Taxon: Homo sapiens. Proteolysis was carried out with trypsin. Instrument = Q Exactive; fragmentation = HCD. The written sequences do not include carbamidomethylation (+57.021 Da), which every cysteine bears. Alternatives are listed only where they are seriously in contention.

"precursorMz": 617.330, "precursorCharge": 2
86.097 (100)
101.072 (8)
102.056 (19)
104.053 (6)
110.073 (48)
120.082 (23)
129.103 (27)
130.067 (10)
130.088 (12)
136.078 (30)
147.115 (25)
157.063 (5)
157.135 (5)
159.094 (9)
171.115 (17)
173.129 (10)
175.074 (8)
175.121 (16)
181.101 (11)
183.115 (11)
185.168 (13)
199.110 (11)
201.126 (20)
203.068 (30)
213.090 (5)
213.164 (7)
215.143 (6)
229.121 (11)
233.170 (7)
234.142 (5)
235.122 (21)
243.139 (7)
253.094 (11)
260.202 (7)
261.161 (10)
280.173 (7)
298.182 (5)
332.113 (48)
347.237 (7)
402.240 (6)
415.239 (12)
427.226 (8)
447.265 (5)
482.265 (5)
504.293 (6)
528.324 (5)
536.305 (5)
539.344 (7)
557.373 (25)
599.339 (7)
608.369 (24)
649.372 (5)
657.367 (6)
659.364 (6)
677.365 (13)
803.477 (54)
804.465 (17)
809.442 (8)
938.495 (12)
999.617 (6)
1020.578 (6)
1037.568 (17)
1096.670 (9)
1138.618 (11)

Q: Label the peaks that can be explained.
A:
mz,ion
147.115,y1 +K
803.477,y7
402.240,y7²⁺
203.068,b2 +SD
332.113,b3 +E
129.103,y1-H2O
130.088,y1-NH3
175.074,a2
415.239,int(PGLF)
528.324,int(PGLFI)
657.367,int(PGLFIE)
86.097,imm. L/I
102.056,imm. E
120.082,imm. F

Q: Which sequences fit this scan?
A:
  SDEVPGLFIEK, 0.99

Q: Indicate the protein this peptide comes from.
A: Tyrosine-protein kinase BAZ1B (BAZ1B, Q9UIG0), residues 916 to 926.

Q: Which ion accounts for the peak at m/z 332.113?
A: That peak, m/z 332.113, is b3: the first 3 residues (SDE), charge 1+.

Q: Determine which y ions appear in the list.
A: y1 and y7.

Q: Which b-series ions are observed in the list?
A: b2 and b3.